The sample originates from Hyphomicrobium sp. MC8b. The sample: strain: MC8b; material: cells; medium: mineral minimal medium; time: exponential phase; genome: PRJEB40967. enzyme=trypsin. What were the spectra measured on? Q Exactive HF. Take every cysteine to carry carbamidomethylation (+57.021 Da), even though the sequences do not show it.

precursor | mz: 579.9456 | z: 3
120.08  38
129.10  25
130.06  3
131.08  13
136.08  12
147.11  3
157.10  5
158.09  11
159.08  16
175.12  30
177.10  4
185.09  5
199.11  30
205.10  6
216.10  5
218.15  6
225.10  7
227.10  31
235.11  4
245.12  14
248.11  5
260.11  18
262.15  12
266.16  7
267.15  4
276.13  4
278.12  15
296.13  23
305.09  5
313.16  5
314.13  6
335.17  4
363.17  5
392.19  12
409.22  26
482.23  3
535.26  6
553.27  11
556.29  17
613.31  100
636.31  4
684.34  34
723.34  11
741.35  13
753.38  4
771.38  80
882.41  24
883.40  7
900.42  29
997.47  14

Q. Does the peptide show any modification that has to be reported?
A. Modifications to report: none.

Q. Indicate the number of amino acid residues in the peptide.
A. The peptide has 16 residues.

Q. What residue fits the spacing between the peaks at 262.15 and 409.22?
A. The distance between the peaks is 147.07, which fits the residue mass of phenylalanine (F), 147.07.

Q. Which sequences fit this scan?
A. ASHKETSPESAGFFSR
Posterior probability: 0.99

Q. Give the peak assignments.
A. 613.31 [y5] | 771.38 [y7] | 120.08 [imm(F)] | 684.34 [y6] | 227.10 [int PE] | 175.12 [y1] | 199.11 [int PE-CO] | 900.42 [y8] | 409.22 [y3] | 882.41 [y8-H2O] | 296.13 [b3] | 556.29 [y4] | 159.08 [b2] | 278.12 [b3-H2O] | 245.12 [y2-NH3] | 997.47 [y9] | 131.08 [a2] | 741.35 [b7] | 392.19 [y3-NH3] | 262.15 [y2] | 158.09 [y1-NH3] | 553.27 [b5] | 723.34 [b7-H2O] | 266.16 [int HK] | 883.40 [y8-NH3] | 225.10 [int SH] | 314.13 [int SPE] | 535.26 [b5-H2O] | 205.10 [int GF] | 216.10 [int SAG] | 363.17 [int SAGF] | 157.10 [int SP-CO] | 185.09 [int SP] | 177.10 [int GF-CO] | 276.13 [int AGF] | 235.11 [int FS] | 636.31 [b6-H2O] | 753.38 [y7-H2O] | 482.23 [int SHKE]

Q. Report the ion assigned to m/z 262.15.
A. At m/z 262.15 the ion is y2, which denotes the last 2 residues (SR), charge 1+.

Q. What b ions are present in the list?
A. b2, b3, b5 and b7.

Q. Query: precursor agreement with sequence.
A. The m/z should be 579.9445 in theory, so the error is +1.8 ppm.